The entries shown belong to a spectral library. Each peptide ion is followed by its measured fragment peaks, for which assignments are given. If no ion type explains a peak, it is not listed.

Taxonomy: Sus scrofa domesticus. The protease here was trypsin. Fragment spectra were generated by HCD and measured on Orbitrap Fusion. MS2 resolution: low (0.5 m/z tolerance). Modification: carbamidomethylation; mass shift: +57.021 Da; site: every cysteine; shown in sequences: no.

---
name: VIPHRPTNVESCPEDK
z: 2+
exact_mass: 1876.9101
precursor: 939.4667
productMz: [129.10,147.02,185.11,213.09,244.12,262.14,373.10,374.11,391.17,430.23,470.19,488.24,489.23,603.38,604.39,630.17,631.21,648.31,649.27,716.47,735.29,736.27,833.61,864.34,889.97,963.45,986.62,1014.60,1015.66,1077.41,1143.63,1144.64,1178.55,1275.62,1276.53,1362.69,1390.67,1391.71,1431.67,1616.86,1665.75,1666.84]
int: [16,14,31,9,14,29,4,4,12,8,13,57,10,10,4,3,3,9,3,3,17,5,100,6,4,4,5,6,2,3,18,9,8,17,4,7,12,13,3,3,6,6]
annotation: ["y1-18","y1","a2","b2","y2-18","y2","y3-18","y3-17","y3","b4-17","y4-18","y4","y4 M+1","b5","b5 M+1","y5-18","y5-17","y5","y5 M+1","y12(2+)","y6","y6 M+1","y14(2+)","y7","y15(2+)","y8","a9","b9","b9 M+1","y9","b10","b10 M+1","y10","y11","y11 M+1","a12","b12","b12 M+1","y12","b14","y14","y14 M+1"]
Estimated confidence: high